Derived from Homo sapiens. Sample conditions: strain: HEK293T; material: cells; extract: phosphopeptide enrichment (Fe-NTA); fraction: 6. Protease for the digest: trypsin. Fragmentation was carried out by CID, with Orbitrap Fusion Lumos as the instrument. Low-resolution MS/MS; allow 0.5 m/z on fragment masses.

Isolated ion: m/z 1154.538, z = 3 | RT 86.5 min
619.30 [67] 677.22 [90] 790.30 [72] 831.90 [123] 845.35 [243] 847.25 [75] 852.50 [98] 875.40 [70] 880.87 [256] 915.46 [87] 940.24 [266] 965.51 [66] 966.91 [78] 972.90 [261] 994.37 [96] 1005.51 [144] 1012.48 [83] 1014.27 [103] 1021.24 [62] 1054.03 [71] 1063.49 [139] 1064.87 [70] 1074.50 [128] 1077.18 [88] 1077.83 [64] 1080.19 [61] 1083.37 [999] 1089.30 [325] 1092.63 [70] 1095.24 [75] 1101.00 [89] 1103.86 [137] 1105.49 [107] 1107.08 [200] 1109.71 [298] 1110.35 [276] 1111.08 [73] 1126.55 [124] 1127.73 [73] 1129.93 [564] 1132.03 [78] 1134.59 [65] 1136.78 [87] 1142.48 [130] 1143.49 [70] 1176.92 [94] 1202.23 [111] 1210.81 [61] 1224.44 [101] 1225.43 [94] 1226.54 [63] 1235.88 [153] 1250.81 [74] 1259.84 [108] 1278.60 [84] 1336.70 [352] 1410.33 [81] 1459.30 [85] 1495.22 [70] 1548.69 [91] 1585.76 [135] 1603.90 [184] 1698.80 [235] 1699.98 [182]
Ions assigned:
1336.70  b11 or y22²⁺
1110.35  y7-NH3 or b19-H2O²⁺
880.87  y13²⁺
845.35  y5
1603.90  b14-H3PO4
1063.49  y16²⁺
1126.55  y8-H3PO4
831.90  y13-H3PO4²⁺
1224.44  y8
994.37  b7 or y6-H2O
1225.43  y8 13C
1176.92  b21-H3PO4²⁺
677.22  b4 or y15³⁺
915.46  y14-H3PO4²⁺ or b16-H3PO4²⁺
1012.48  y6
847.25  b6
1127.73  y8-H3PO4 13C
790.30  b5
1064.87  y17-H3PO4²⁺
619.30  y3
Top hit: [+229.1629]-YNAVLGFGALTPTS[+79.9663]PQSSHPDS[+79.9663]PENEK[+229.1629] - 80% or [+229.1629]-YNAVLGFGALTPT[+79.9663]SPQSSHPDS[+79.9663]PENEK[+229.1629] - 10%
Protein's organism: Homo sapiens
Neutral mass: 3460.592 Da